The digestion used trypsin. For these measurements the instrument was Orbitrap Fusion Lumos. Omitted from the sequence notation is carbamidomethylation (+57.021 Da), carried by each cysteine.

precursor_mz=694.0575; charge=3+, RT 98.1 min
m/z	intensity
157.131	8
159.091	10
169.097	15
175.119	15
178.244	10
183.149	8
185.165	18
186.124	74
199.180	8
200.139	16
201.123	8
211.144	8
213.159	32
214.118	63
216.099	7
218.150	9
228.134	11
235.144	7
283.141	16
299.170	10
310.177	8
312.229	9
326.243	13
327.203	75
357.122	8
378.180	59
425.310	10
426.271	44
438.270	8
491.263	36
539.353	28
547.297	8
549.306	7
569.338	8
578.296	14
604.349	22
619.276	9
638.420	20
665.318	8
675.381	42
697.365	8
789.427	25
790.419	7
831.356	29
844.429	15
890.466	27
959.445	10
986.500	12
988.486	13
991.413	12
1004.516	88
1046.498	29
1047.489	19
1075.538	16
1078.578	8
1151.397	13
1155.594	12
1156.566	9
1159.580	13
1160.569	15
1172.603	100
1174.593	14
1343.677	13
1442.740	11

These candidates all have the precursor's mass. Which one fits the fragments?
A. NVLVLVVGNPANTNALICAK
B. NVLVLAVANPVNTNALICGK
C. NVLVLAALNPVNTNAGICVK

NVLVLVVGNPANTNALICAK, option A.

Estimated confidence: 99%
Fragment assignments:
y2: 218.150
y3: 378.180
y4: 491.263
y5: 604.349
y6: 675.381
y7: 789.427
y8: 890.466
y9: 1004.516
y11: 1172.603
y13: 1343.677
y14: 1442.740
b2: 214.118
b3: 327.203
b4: 426.271
b5: 539.353
b6: 638.420
y2-18: 200.139
y2-17: 201.123
y9-18: 986.500
y11-17: 1155.594
y11-17^2: 578.296
b3-17: 310.177
a2: 186.124
internal PA: 169.097
internal VL-28: 185.165
internal VL: 213.159
internal NT: 216.099
internal NPA: 283.141
internal NAL: 299.170
internal VLV: 312.229
internal LVL: 326.243
internal VLVL: 425.310